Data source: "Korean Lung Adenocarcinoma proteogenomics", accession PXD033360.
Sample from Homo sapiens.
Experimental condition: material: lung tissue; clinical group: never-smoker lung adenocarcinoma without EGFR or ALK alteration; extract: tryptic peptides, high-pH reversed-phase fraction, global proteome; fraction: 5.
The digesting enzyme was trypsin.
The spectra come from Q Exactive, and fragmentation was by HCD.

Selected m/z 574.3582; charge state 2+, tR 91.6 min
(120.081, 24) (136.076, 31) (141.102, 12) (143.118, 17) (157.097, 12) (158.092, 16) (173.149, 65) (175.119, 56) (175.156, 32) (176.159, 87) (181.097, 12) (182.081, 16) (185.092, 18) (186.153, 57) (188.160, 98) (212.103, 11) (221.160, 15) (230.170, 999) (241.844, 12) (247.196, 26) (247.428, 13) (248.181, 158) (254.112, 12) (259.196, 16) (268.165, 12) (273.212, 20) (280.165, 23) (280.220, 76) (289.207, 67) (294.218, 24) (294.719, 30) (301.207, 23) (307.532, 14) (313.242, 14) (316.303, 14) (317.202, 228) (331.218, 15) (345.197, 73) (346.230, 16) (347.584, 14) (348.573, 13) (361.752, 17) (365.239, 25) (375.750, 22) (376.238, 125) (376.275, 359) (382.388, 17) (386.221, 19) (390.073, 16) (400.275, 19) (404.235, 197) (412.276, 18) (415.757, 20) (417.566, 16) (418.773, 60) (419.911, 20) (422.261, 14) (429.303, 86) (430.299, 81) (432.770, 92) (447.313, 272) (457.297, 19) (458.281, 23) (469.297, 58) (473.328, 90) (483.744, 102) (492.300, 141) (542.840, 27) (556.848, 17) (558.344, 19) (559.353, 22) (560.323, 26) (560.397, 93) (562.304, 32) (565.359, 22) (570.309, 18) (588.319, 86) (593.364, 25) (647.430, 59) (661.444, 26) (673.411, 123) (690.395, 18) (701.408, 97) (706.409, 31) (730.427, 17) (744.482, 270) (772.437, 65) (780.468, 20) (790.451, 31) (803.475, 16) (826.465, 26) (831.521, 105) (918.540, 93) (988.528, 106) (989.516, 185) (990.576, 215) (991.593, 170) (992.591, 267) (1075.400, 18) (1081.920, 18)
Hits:
#1 (tmt)-SSPSLAK(tmt)	0.99
PTMs: a TMT 6/10/11-plex tag on the N-terminus and a TMT 6/10/11-plex tag on K7
Chemical formula: C45[13C]8H92N10[15N]2O15
Error: +0.4 ppm
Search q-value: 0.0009
From protein: Pleckstrin homology-like domain family B member 2 (PHLDB2, Q86SQ0)
Location: 81-87
Residues whose order the peaks leave open: none
Peaks accounted for:
intact tag: 230.170
a1: 289.207
b1: 317.202
a2: 376.238
y1: 376.275
b2-H2O: 386.221
b2: 404.235
y2-H2O: 429.303
y2: 447.313
a4: 560.323
y3: 560.397
b4-H2O: 570.309
b4: 588.319
y4: 647.430
a5: 673.411
b5: 701.408
y5: 744.482
b6: 772.437
y6: 831.521